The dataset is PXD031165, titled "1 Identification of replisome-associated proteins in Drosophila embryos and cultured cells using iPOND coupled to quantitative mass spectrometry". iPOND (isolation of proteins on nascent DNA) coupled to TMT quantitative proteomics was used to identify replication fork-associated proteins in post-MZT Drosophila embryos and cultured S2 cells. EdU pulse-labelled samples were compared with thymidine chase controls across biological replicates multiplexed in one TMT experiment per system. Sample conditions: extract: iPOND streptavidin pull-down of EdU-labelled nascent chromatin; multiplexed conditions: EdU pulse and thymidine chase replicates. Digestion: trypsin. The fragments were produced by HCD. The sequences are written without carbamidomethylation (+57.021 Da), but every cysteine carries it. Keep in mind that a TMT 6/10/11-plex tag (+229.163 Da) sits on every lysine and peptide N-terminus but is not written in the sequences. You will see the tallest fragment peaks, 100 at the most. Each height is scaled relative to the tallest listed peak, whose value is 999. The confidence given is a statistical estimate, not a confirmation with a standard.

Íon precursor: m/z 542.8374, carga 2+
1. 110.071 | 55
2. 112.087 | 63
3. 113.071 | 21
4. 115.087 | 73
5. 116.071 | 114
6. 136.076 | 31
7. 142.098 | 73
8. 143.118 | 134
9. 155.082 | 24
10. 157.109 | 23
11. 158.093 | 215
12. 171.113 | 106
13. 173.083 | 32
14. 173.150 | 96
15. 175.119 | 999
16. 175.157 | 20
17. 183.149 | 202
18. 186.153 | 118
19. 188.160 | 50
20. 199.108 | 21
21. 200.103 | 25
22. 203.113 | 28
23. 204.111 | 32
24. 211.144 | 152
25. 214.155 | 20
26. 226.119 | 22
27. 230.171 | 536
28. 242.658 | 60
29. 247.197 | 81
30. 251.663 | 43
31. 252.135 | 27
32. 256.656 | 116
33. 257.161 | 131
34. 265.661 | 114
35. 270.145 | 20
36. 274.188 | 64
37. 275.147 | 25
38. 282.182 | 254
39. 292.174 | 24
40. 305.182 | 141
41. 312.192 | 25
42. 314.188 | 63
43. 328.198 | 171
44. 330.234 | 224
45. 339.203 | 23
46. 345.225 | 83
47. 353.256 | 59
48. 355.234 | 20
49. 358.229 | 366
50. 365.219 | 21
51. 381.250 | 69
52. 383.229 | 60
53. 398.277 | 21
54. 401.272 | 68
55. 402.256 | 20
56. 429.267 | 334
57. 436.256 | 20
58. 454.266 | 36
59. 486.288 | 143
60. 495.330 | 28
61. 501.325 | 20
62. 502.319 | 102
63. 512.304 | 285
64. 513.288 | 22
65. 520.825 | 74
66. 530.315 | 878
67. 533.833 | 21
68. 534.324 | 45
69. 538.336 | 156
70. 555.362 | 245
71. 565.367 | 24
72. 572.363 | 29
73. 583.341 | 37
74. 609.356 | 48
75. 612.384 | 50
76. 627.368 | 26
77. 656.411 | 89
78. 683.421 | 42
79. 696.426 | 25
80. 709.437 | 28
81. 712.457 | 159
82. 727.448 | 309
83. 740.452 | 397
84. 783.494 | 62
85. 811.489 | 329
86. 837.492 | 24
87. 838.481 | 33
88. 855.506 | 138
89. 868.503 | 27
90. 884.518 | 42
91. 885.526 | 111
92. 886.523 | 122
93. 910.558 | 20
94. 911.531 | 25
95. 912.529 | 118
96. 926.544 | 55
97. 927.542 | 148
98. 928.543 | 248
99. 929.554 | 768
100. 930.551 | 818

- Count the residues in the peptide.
  Number of residues: 8.

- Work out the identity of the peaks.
  175.119 is y1 +R, 274.188 is y2 +V, 345.225 is y3 +A, 555.362 is y5 +PI, 656.411 is y6 +T, 727.448 is y7 +A, 358.229 is b1 +Q, 429.267 is b2 +A, 530.315 is b3 +T, 627.368 is b4 +P, 740.452 is b5 +I, 811.489 is b6 +A, 910.558 is b7 +V, 157.109 is y1-H2O, 158.093 is y1-NH3, 257.161 is y2-NH3, 328.198 is y3-NH3, 538.336 is y5-NH3, 709.437 is y7-H2O, 512.304 is b3-H2O, 513.288 is b3-NH3, 609.356 is b4-H2O, 330.234 is a1, 401.272 is a2, 502.319 is a3, 712.457 is a5, 783.494 is a6, 533.833 is precursor-H2O 2+, 534.324 is precursor-NH3 2+, 143.118 is int. AV-CO, 171.113 is int. AV, 183.149 is int. PI-CO, 199.108 is int. TP, 211.144 is int. PI, 252.135 is int. ATP-H2O, 270.145 is int. ATP, 282.182 is int. PIA, 312.192 is int. TPI, 381.250 is int. PIAV, 383.229 is int. ATPI, 112.087 is immonium R-NH3, 230.171 is tag ion

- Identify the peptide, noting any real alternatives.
  #1 QATPIAVR [confident, 99%]

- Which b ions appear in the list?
  b1, b2, b3, b4, b5, b6 and b7.